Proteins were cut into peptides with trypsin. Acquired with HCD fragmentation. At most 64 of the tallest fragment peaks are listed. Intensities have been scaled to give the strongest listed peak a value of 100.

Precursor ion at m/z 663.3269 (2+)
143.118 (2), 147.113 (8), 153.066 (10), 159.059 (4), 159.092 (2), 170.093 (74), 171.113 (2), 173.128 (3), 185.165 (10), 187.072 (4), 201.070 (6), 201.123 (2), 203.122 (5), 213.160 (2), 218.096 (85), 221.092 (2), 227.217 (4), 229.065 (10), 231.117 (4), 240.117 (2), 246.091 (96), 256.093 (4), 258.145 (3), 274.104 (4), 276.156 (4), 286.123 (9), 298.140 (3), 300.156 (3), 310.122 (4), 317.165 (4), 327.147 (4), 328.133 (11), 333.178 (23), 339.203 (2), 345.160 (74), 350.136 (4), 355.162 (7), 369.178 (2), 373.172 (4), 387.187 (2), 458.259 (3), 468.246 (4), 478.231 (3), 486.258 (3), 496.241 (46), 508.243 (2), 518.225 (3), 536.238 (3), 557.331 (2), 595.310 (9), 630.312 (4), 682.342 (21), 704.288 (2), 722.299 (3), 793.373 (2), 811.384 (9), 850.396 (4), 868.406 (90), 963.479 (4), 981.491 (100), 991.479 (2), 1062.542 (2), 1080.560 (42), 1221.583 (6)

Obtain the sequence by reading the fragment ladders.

Precursor: m/z 663.3269; charge: 2+; neutral mass: 1324.639 Da.

y series from the C-terminal end, starting value H2O + H+ (19.018):
y1 147.113: +128.095 = K
y2 276.156: +129.043 = E
y3 333.178: +57.022 = G
y4 496.241: +163.063 = Y
y5 595.310: +99.069 = V
y6 682.342: +87.032 = S
y7 811.384: +129.042 = E
y8 868.406: +57.022 = G
y9 981.491: +113.085 = L/I
y10 1080.560: +99.069 = V
Last y -> MH+ (whole peptide): 245.09 = tentatively M + N, order unknown

Stepping through the b ions from the N-terminus, beginning from a proton (1.007):
b2 246.091: +245.084 = tentatively M + N, order unknown
b3 345.160: +99.069 = V

From these steps alone: [245.084 Da]VLGESVYGEK. Mass does not tell L from I, so L stands for either.

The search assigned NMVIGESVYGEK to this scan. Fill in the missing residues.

- NM: calculated 245.083, observed 245.084
Peptide mass: 1324.633 Da (calculated).

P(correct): 99%
What each peak is: 981.491 -> y(9) | 246.091 -> b(2) | 868.406 -> y(8) | 218.096 -> a(2) | 345.160 -> b(3) | 496.241 -> y(4) | 1080.560 -> y(10) | 333.178 -> y(3) | 682.342 -> y(6) | 328.133 -> b(3)-NH3 | 229.065 -> b(2)-NH3 | 185.165 -> int VI-CO | 595.310 -> y(5) | 811.384 -> y(7) | 147.113 -> y(1) | 203.122 -> int MV-CO | 317.165 -> a(3) | 327.147 -> b(3)-H2O | 274.104 -> int GES | 276.156 -> y(2) | 963.479 -> y(9)-H2O | 350.136 -> int YGE | 373.172 -> int GESV | 187.072 -> int GE | 256.093 -> int GES-H2O | 231.117 -> int MV | 850.396 -> y(8)-H2O | 300.156 -> int IGE | 258.145 -> y(2)-H2O | 478.231 -> y(4)-H2O | 213.160 -> int VI | 143.118 -> int IG-CO | 387.187 -> int IGES | 171.113 -> int IG | 221.092 -> int YG | 793.373 -> y(7)-H2O | 1062.542 -> y(10)-H2O